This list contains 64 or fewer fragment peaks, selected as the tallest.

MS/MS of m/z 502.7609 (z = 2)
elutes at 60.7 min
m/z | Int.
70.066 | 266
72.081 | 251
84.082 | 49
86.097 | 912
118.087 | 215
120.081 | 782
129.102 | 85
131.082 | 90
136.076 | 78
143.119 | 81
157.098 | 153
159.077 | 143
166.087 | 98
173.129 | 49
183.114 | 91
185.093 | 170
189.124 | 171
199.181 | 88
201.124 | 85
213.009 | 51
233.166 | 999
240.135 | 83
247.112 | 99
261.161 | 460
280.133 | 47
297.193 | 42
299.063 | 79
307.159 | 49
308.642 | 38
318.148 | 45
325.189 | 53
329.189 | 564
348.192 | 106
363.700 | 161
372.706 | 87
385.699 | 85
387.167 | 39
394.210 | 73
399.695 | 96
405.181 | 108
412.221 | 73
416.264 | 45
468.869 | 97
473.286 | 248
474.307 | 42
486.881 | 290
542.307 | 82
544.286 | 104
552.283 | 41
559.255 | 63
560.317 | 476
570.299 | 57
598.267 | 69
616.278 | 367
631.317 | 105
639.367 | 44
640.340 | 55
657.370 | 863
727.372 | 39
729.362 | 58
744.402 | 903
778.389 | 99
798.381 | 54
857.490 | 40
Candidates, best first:
* VM[Oxidation]ASPGGLSAV (very high)
Elemental formula: C42H73N11O15S
Theoretical neutral mass: 1003.5008 Da
Precursor error: +6.4 ppm
Bonds covered: 8 of 10
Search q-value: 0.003
Source protein: Anillin (ANLN, Q9NQW6)
Species: Homo sapiens
Observed mass: 1003.507 Da
Fragment annotation:
70.066  P immonium
72.081  V immonium
86.097  L/I immonium
118.087  y1
183.114  b2-CH4SO
189.124  y2
247.112  b2
318.148  b3
325.189  internal PGGL
387.167  b4-H2O
405.181  b4
412.221  internal PGGLS
552.283  b7-CH4SO
559.255  b6
598.267  b7-H2O
616.278  b7
729.362  b8
798.381  b9-H2O

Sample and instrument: The sample was prepared from Homo sapiens. Sample details: extract: MHC class I immunoprecipitated peptides. The peptides were not produced by a protease digestion step. The mass spectrometer used for acquisition was orbitrap.